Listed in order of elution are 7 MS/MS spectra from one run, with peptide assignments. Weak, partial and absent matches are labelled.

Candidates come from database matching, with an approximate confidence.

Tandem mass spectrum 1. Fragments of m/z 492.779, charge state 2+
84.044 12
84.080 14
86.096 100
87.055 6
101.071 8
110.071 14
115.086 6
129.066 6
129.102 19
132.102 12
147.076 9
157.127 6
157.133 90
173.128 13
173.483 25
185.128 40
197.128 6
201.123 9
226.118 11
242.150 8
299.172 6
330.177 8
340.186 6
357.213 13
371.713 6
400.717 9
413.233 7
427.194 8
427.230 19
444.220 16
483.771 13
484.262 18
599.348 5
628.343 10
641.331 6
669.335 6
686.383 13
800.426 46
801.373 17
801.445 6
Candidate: ALNSKNPQL (90%)
PTMs: none; Chemical formula: C42H73N13O14; Cleavages seen: 5 of 8
Matched peaks:
* 84.044 = immonium Q-NH3
* 84.080 = immonium K-NH3
* 86.096 = immonium L/I
* 87.055 = immonium N
* 101.071 = immonium Q
* 132.102 = y1
* 157.133 = a2
* 185.128 = b2
* 226.118 = int. PQ
* 242.150 = y2-H2O
* 299.172 = b3
* 330.177 = int. NSK
* 340.186 = y3-NH3
* 357.213 = y3
* 400.717 = y7++
* 427.230 = b8++
* 444.220 = int. NSKN
* 483.771 = p-H2O++
* 484.262 = p-NH3++
* 599.348 = y5
* 628.343 = b6
* 686.383 = y6
* 800.426 = y7

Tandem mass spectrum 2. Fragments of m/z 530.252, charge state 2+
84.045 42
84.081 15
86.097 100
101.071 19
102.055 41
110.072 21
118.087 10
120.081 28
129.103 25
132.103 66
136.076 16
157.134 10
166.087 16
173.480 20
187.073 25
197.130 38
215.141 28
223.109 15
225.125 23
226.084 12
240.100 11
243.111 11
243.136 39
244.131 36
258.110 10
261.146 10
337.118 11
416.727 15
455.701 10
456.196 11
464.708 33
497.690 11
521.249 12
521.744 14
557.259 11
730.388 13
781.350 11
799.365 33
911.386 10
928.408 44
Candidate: ELGEQNQEL (75%)
Matched peaks:
* 84.045 = immonium E-H2O
* 86.097 = immonium L/I
* 101.071 = immonium Q
* 102.055 = a1
* 132.103 = y1
* 187.073 = int. GE
* 215.141 = a2
* 225.125 = b2-H2O
* 240.100 = int. EQ-H2O
* 243.111 = int. QN
* 243.136 = b2
* 258.110 = int. EQ
* 261.146 = y2
* 521.249 = p-H2O++
* 521.744 = p-NH3++
* 557.259 = b5
* 781.350 = b7-H2O
* 799.365 = b7
* 911.386 = b8-NH3
* 928.408 = b8

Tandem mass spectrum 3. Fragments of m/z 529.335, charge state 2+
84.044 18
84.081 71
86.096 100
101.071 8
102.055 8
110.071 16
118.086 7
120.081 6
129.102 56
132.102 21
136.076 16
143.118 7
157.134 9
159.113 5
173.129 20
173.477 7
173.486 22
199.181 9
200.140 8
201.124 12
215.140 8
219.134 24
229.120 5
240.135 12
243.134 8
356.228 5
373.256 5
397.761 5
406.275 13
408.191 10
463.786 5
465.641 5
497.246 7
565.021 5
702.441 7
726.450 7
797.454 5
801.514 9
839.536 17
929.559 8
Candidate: KQVKELISL (95%)
PTMs: none; Chemical formula: C48H88N12O14; Cleavages seen: 6 of 8
Matched peaks:
* 84.044 = immonium E-H2O
* 84.081 = immonium K-NH3
* 86.096 = immonium L/I
* 101.071 = immonium Q
* 102.055 = immonium E
* 132.102 = y1
* 201.124 = y2-H2O
* 219.134 = y2
* 240.135 = b2-NH3
* 356.228 = b3
* 463.786 = b8++
* 702.441 = y6
* 726.450 = b6
* 801.514 = y7
* 839.536 = b7
* 929.559 = y8

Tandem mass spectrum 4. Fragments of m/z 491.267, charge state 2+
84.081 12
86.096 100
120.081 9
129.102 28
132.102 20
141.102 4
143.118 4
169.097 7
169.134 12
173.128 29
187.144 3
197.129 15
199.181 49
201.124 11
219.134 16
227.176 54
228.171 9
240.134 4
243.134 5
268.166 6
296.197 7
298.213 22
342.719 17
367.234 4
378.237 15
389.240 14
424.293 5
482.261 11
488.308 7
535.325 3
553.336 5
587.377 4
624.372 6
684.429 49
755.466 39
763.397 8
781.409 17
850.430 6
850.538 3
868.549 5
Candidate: SLTKDAFSL (30%); LSTQLGYSL (10%)
More than one sequence is compatible with the scan.
Matched peaks for the leading candidate:
* 84.081 = immonium K-NH3
* 86.096 = immonium L/I
* 120.081 = immonium F
* 132.102 = y1
* 173.128 = a2
* 201.124 = b2
* 219.134 = y2
* 482.261 = p-H2O++
* 763.397 = b7
* 781.409 = y7
* 850.430 = b8
Apparently also in the isolation window: ILAPVVKEI (2+, m/z 491.32): b2 227.176, b3 298.213, y3 389.240, y4 488.308, y5 587.377, y6 684.429, y7 755.466, b8 850.538, y8 868.549

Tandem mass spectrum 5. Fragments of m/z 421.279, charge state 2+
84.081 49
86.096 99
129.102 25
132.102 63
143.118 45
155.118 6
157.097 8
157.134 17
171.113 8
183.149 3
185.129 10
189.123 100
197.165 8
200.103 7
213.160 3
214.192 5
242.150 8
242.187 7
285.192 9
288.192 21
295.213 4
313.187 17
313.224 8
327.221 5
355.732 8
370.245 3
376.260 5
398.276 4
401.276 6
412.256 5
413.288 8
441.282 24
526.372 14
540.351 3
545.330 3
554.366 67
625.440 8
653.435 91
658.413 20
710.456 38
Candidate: KIAGVIAGI (85%)
PTMs: none; Chemical formula: C39H72N10O10; Cleavages seen: 5 of 8
Matched peaks:
* 84.081 = immonium K-NH3
* 86.096 = immonium L/I
* 129.102 = int. GV-CO
* 132.102 = y1
* 157.097 = int. GV
* 157.134 = int. IA-CO
* 185.129 = int. IA
* 189.123 = y2
* 213.160 = int. VI
* 214.192 = a2
* 242.150 = y3-H2O
* 242.187 = b2
* 295.213 = b3-H2O
* 313.224 = b3
* 327.221 = b7++
* 355.732 = b8++
* 370.245 = b4
* 625.440 = a7
* 653.435 = b7
* 710.456 = b8
Apparently also in the isolation window: LGKAALVGI (2+, m/z 421.28): b2 171.113, y3 288.192, y4 401.276, b5 441.282, b6 554.366

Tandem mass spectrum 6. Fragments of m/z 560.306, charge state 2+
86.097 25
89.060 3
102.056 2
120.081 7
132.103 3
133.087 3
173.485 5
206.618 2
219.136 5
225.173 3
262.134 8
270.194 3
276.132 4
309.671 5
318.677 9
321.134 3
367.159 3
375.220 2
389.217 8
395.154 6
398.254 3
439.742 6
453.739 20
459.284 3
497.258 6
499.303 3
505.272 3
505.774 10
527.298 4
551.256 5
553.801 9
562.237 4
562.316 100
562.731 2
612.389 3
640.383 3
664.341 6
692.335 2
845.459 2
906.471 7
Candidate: none found

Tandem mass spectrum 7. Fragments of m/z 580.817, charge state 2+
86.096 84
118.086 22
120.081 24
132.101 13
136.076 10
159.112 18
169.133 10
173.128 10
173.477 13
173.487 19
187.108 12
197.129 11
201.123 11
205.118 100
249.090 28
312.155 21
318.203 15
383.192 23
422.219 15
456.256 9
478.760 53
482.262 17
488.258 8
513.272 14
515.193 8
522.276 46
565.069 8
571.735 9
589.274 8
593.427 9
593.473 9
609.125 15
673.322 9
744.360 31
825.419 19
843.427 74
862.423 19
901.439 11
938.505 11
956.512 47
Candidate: M(+15.99)TLPVDAVISV (98%)
PTMs: oxidation on M1; Chemical formula: C51H89N11O17S; Cleavages seen: 6 of 10
Matched peaks:
* 86.096 = immonium L/I
* 118.086 = y1
* 169.133 = int. PV-CO
* 173.128 = int. IS-CO
* 187.108 = y2-H2O
* 197.129 = int. PV
* 201.123 = int. IS
* 205.118 = y2
* 249.090 = b2
* 312.155 = int. PVD
* 318.203 = y3
* 383.192 = int. PVDA
* 482.262 = int. PVDAV
* 673.322 = b6
* 744.360 = b7
* 825.419 = b8-H2O
* 843.427 = b8
* 938.505 = b9-H2O
* 956.512 = b9

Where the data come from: The sample under study is from Homo sapiens. Conditions of this sample: run type: fraction series; strain: SK-N-MC expressing HLA-A*02:01; material: cells; health: Ewing sarcoma; treatment: interferon gamma; dose: 100 IU/mL; time: 24 h; extract: HLA class I peptides (bb7.2 immunoprecipitation); fraction: 2. No protease step here; the peptides were measured undigested. Instrument: Orbitrap Fusion, HCD.